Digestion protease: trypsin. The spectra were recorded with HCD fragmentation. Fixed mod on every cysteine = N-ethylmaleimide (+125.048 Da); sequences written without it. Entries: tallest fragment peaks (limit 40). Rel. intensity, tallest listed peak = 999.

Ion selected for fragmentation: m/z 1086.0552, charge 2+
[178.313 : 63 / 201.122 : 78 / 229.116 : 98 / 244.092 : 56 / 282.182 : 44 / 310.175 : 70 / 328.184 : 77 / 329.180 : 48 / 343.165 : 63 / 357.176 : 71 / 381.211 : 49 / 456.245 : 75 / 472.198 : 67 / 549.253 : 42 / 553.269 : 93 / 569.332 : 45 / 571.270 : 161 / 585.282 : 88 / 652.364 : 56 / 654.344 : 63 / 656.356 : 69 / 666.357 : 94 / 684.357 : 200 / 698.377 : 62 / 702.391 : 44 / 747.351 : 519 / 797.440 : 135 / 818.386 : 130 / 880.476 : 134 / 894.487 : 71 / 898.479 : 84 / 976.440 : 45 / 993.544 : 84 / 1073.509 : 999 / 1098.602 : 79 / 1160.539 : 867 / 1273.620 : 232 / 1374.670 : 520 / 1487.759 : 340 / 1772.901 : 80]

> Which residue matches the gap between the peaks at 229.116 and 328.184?
Observed 99.068, residue mass 99.068, matched to valine (V).

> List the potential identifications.
* EVVAGDIITLSPSAAPTSADEK (prob. 99%)

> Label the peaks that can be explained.
201.122 → a2
229.116 → b2
244.092 → internal-AGD
310.175 → b3-18
328.184 → b3
357.176 → internal-AGDI
381.211 → b4-18
456.245 → b5
549.253 → y5
553.269 → b6-18
571.270 → b6
656.356 → a7
684.357 → b7
747.351 → y7
797.440 → b8
818.386 → y8
880.476 → b9-18
898.479 → b9
993.544 → b10-18
1073.509 → y11
1098.602 → b11
1160.539 → y12
1273.620 → y13
1374.670 → y14
1487.759 → y15
1772.901 → y18

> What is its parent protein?
Urea carboxylase (AAT19DRAFT_9326, A0A2T0A1U7, Rhodotorula toruloides), residues 603 to 624; it is shared, with other genes numbering 2.

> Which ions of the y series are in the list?
y5, y7, y8, y11, y12, y13, y14, y15 and y18.

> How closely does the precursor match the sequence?
The calculated value is m/z 1086.0575, and the resulting error is -2.1 ppm.